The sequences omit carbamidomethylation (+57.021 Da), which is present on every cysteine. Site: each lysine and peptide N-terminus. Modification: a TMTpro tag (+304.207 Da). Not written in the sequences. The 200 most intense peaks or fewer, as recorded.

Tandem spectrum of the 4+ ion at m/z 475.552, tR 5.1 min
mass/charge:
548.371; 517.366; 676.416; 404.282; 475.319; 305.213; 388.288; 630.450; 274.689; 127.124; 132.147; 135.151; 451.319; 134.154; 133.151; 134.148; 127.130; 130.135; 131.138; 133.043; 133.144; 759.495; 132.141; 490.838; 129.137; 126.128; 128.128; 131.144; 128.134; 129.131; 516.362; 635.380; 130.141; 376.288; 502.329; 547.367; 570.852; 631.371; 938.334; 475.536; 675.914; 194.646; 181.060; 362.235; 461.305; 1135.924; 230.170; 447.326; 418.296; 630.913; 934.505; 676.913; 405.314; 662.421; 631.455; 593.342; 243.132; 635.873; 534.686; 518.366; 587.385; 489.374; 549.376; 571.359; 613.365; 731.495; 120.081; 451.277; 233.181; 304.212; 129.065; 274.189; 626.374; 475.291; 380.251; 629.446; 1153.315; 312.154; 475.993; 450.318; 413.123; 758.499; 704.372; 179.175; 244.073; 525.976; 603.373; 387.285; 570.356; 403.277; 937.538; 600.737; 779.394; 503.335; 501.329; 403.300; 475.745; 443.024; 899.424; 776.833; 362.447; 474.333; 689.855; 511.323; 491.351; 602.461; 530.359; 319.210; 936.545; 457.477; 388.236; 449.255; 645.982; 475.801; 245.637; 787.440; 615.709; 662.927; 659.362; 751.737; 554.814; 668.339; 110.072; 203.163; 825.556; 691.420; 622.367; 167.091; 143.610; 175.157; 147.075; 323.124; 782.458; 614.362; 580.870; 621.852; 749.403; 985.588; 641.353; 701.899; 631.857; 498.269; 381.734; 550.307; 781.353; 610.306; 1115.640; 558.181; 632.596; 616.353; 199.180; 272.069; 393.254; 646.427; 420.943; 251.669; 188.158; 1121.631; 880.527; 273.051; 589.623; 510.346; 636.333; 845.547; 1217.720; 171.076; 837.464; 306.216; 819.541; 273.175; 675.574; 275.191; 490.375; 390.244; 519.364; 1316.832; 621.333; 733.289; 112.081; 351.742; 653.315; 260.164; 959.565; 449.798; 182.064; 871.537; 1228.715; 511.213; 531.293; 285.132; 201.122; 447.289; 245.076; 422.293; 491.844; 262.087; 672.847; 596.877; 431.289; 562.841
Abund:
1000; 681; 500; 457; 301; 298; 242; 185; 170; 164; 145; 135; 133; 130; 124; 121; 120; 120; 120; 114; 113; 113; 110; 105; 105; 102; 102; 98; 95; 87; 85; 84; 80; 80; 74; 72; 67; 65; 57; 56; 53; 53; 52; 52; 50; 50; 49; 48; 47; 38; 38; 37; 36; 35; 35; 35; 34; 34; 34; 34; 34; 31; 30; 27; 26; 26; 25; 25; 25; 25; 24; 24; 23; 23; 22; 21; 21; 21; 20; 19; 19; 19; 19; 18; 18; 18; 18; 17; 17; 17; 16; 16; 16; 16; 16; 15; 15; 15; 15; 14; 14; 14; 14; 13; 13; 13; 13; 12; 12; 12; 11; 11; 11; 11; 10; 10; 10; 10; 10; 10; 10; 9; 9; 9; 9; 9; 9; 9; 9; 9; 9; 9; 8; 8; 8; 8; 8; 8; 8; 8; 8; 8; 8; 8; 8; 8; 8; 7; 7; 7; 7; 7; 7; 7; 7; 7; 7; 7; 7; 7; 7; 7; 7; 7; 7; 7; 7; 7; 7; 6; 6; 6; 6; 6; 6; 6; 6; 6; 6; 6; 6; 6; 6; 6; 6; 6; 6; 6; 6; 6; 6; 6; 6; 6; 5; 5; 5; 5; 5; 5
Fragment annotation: 451.319 (y1 +K), 548.371 (y2 +P), 274.689 (y2++), 490.838 (y3++ +K), 570.852 (y4++ +C), 635.380 (y5++ +E), 404.282 (b1 +V), 517.366 (b2 +I), 630.450 (b3 +I), 759.495 (b4 +E), 676.416 (b6++ +CK), 530.359 (y2-H2O), 626.374 (y5-H2O++), 376.288 (a1), 489.374 (a2), 602.461 (a3), 731.495 (a4), 243.132 (internal-IE), 593.342 (internal-CK), 133.043 (imm C(cam)), 305.213 (tag ion), 126.128 (reporter ion), 127.124 (reporter ion), 127.130 (reporter ion), 128.128 (reporter ion), 128.134 (reporter ion), 129.131 (reporter ion), 129.137 (reporter ion), 130.135 (reporter ion), 130.141 (reporter ion), 131.138 (reporter ion), 131.144 (reporter ion), 132.141 (reporter ion), 132.147 (reporter ion), 133.144 (reporter ion), 133.151 (reporter ion), 134.148 (reporter ion), 134.154 (reporter ion), 135.151 (reporter ion), 275.191 (y2++ isotope), 306.216 (tag ion isotope), 490.375 (a2 isotope), 518.366 (b2 isotope), 549.376 (y2 isotope), 571.359 (y4++ isotope), 631.455 (b3 isotope), 676.913 (b6++ isotope)
Match: VIIECKPK
Match confidence: very strong
Elemental formula: C68[13C]21H154N14[15N]6O21S
Monoisotopic mass: 1898.1845 Da
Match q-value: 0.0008
Source protein: Contactin-1 (CNTN1, Q12860)
Location: 432-439
Measured neutral mass: 1898.179 Da

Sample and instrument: The sample was taken from Homo sapiens. Recorded for this sample: run type: fraction series; material: spinal cord tissue; extract: high-pH reversed-phase peptide fraction; fraction: 28. Proteins were subjected to digestion with trypsin. Instrument = Orbitrap Astral; fragmentation = HCD.